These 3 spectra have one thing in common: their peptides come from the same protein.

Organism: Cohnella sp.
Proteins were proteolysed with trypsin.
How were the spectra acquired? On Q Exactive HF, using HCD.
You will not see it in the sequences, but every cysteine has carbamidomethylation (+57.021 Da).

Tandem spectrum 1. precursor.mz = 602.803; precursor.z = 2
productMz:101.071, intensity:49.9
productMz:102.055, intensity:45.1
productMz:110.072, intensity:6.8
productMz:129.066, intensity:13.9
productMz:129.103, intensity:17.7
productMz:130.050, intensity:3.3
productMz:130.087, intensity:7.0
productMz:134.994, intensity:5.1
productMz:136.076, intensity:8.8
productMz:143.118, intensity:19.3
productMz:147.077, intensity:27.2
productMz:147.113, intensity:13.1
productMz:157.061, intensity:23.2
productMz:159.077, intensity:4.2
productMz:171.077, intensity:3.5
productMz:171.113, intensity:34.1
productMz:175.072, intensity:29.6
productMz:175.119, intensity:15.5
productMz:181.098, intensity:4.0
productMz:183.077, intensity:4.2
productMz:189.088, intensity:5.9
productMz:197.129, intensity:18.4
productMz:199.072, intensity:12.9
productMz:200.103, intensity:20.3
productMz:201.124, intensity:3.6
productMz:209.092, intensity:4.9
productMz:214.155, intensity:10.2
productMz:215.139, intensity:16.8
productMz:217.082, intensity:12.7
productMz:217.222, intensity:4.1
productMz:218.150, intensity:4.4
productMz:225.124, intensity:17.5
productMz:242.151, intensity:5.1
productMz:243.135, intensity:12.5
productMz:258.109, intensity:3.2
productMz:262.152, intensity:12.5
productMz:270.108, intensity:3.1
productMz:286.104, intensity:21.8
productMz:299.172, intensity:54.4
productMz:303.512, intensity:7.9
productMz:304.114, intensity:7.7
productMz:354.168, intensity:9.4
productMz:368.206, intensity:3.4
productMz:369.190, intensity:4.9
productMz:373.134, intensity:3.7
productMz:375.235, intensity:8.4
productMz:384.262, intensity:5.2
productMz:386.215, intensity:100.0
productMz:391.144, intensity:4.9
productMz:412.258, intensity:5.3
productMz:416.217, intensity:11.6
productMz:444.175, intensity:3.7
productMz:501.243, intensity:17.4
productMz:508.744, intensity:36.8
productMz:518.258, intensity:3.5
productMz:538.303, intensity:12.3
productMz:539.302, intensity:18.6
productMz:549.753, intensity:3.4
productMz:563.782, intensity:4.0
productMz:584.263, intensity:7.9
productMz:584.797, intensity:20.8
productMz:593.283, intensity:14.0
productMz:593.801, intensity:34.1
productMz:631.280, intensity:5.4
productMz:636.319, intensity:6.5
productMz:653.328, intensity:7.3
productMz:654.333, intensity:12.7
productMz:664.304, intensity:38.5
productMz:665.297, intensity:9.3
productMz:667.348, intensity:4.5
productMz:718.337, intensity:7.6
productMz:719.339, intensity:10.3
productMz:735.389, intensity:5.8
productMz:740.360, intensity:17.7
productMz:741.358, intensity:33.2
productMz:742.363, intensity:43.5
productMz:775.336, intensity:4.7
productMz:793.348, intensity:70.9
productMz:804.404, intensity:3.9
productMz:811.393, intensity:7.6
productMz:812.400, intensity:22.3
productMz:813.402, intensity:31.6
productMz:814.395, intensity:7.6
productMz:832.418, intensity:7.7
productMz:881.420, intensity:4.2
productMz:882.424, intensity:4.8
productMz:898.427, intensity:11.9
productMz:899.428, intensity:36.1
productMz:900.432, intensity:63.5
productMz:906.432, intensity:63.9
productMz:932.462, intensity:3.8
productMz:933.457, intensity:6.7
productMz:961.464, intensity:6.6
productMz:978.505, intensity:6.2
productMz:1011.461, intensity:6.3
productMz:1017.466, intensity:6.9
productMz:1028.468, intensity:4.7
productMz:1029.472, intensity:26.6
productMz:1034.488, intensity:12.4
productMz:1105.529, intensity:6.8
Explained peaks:
Q immonium	101.07
E immonium	102.06
Y immonium	136.08
a(2)	143.12
b(2)	171.11
y(1)	175.12
b(3)	299.17
y(3)-H2O	368.21
y(3)-NH3	369.19
a(4)	384.26
y(3)	386.22
b(4)	412.26
y(4)	501.24
y(8)-H2O^2	508.74
precursor-H2O^2	593.80
y(5)	664.30
y(6)-H2O	775.34
y(6)	793.35
b(8)-H2O	898.43
y(7)	906.43
y(8)-NH3	1017.47
y(8)	1034.49
y(9)	1105.53
Rank 1: VAQIEYDPNR
P(correct): 99%

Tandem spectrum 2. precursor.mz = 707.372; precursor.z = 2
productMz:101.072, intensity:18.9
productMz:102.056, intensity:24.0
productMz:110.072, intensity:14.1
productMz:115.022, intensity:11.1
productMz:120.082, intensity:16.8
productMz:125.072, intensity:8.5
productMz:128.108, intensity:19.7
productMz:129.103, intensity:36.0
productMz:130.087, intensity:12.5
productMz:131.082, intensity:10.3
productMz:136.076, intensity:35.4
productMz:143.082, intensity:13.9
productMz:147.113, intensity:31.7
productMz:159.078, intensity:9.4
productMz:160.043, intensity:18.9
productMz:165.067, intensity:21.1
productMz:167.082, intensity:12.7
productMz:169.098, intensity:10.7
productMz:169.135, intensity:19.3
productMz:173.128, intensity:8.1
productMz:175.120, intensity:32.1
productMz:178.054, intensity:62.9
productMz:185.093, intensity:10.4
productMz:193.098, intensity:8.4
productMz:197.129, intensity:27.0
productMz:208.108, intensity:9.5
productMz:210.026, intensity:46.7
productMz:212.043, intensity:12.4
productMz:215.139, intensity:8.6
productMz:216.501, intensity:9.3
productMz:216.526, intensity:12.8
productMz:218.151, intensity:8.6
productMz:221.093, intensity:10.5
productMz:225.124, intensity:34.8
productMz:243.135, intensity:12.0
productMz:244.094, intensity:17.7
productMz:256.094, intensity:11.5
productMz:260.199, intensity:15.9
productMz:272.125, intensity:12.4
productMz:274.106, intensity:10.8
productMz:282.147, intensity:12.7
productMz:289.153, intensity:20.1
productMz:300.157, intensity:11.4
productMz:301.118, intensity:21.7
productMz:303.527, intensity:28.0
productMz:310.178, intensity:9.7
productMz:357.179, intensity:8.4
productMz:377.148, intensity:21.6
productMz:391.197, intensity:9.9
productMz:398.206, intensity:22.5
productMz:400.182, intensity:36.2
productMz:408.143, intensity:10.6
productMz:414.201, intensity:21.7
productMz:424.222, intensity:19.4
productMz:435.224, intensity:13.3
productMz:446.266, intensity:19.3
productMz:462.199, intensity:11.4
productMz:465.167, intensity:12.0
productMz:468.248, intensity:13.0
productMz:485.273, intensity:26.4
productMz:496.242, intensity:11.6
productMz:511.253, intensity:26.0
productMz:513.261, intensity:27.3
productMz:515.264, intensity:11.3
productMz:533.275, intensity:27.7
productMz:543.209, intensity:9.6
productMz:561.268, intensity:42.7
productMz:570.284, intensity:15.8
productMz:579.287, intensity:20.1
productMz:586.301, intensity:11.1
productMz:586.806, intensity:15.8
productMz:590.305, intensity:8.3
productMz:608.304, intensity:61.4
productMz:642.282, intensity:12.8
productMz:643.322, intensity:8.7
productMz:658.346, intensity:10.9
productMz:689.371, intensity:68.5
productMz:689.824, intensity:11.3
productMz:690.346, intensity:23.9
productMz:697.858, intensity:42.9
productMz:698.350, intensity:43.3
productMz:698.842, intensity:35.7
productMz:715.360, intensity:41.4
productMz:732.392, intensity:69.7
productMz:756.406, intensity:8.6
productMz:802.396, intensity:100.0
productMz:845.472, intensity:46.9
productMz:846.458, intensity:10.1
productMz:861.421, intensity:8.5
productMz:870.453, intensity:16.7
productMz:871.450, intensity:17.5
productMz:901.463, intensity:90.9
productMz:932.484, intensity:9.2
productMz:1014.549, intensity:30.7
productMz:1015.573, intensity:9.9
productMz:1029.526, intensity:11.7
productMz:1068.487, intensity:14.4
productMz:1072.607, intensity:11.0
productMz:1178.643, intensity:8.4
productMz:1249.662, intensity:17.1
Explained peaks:
Q immonium	101.07
a(2)	129.10
y(1)-NH3	130.09
y(1)	147.11
y(2)	260.20
b(3)	272.13
int ADI	300.16
int DQI	357.18
b(4)	400.18
int GDQI	414.20
y(4)	446.27
a(5)	485.27
b(5)-NH3	496.24
b(5)	513.26
y(6)	658.35
precursor-H2O^2	698.35
precursor-NH3^2	698.84
y(7)	715.36
y(8)	802.40
y(9)	901.46
y(10)	1014.55
Rank 1: VGDQIVSGPDADIK
P(correct): 99%

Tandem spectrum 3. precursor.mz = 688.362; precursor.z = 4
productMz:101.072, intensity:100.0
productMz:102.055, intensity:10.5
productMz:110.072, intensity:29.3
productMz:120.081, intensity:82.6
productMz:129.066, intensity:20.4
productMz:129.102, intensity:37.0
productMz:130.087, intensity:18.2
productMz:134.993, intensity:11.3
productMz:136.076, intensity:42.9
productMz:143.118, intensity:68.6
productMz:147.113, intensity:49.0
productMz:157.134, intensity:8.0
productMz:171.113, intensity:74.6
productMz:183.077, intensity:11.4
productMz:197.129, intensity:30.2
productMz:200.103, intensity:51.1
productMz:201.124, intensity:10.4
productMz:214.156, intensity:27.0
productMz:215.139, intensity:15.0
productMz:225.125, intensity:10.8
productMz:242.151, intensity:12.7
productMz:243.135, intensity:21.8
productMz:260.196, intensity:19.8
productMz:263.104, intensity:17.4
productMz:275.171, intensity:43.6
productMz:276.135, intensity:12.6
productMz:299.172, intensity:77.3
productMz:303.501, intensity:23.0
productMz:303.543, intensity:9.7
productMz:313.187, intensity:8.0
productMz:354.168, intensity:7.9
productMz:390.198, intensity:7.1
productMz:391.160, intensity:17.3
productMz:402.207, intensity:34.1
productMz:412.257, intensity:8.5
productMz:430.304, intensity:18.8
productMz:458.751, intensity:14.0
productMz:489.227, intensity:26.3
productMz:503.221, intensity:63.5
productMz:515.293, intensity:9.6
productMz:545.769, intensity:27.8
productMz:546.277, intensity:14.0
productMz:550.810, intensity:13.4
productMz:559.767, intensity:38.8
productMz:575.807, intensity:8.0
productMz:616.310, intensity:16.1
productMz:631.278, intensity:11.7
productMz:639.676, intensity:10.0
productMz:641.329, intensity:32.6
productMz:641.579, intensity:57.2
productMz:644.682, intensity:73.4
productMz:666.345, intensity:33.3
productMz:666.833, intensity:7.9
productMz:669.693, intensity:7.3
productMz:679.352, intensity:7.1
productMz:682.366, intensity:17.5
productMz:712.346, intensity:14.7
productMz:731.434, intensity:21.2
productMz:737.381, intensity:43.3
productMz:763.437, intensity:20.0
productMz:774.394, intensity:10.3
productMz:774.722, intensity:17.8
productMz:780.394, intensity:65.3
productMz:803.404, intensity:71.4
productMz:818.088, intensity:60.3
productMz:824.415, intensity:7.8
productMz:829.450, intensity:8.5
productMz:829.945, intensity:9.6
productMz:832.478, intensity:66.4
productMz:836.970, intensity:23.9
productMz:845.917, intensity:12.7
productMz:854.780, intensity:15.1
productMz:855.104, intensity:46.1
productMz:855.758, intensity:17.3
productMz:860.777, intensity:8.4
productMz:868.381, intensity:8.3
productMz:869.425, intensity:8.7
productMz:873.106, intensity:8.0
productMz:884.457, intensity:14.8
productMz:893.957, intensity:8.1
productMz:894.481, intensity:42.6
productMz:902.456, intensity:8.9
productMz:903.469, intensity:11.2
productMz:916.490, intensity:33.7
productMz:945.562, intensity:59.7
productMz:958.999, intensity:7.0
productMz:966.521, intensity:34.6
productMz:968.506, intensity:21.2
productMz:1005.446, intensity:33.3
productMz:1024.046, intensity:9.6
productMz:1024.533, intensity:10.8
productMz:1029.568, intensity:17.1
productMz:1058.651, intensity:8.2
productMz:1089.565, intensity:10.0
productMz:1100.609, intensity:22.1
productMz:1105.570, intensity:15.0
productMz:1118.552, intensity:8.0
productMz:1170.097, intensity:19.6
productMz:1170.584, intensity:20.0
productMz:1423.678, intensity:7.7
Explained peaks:
Q immonium	101.07
E immonium	102.06
H immonium	110.07
int GA	129.07
y(1)-H2O	129.10
y(1)-NH3	130.09
Y immonium	136.08
a(2)	143.12
y(1)	147.11
b(2)	171.11
int AQ	200.10
y(2)-NH3	201.12
int QI-CO	214.16
int IE-CO	215.14
int IE-H2O	225.13
int QI	242.15
int IE	243.14
y(3)	275.17
b(3)	299.17
int AQI	313.19
y(4)	390.20
y(7)^2	402.21
b(4)	412.26
y(8)^2	458.75
y(9)^2	515.29
y(10)^2	550.81
y(17)^3	644.68
y(6)	666.35
y(19)^3	737.38
y(20)^3	780.39
y(7)	803.40
y(21)^3	818.09
y(22)^3	860.78
y(23)^3	884.46
y(8)	916.49
y(17)^2	966.52
y(18)^2	1024.05
y(9)	1029.57
y(10)	1100.61
y(19)^2	1105.57
y(20)^2	1170.10
Rank 1: VAQIEYDPNRTSYIALIHYLDGAK
P(correct): 99%

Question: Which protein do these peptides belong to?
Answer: Large ribosomal subunit protein uL2 (rplB, A0ABT6T984, Cohnella hashimotonis).

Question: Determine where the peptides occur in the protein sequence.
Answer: VAQIEYDPNR (78-87), VAQIEYDPNRTSYIALIHYLDGAK (78-101), VGDQIVSGPDADIK (112-125).

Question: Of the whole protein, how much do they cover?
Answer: The peptides cover 38 of the 275 residues, i.e. 14%.